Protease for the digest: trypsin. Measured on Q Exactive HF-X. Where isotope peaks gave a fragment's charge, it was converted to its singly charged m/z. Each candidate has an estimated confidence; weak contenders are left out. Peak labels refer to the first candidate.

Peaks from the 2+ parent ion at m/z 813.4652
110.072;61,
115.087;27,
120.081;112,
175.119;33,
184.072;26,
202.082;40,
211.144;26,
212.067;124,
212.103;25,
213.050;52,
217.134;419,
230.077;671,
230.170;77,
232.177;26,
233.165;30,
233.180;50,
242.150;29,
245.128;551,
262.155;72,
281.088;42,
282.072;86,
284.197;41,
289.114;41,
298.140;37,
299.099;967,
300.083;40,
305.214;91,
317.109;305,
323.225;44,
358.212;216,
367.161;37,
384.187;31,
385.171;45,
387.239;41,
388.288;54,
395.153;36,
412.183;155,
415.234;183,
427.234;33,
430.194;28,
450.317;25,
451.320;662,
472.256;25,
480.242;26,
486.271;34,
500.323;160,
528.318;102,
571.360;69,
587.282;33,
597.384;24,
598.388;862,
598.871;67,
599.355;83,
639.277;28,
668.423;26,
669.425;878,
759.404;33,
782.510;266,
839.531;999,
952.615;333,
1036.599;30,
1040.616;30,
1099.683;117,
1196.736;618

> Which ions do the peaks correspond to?
451.320 -> y1 +K(+304.21), 598.388 -> y2 +F, 669.425 -> y3 +A, 782.510 -> y4 +L, 839.531 -> y5 +G, 952.615 -> y6 +L, 1099.683 -> y7 +F, 1196.736 -> y8 +P, 598.871 -> y8++, 230.077 -> b2 +ND, 317.109 -> b3 +S, 430.194 -> b4 +L, 212.067 -> b2-H2O, 213.050 -> b2-NH3, 299.099 -> b3-H2O, 300.083 -> b3-NH3, 412.183 -> b4-H2O, 202.082 -> a2, 289.114 -> a3, 211.144 -> int LP, 217.134 -> int PF-CO, 242.150 -> int GLA, 245.128 -> int PF, 284.197 -> int LGL, 358.212 -> int LPF, 415.234 -> int PFLG, 528.318 -> int PFLGL, 599.355 -> int PFLGLA, 120.081 -> F immonium, 305.214 -> cleaved tag

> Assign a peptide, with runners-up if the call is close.
NDSLPFLGLAFK(+304.21) (99%)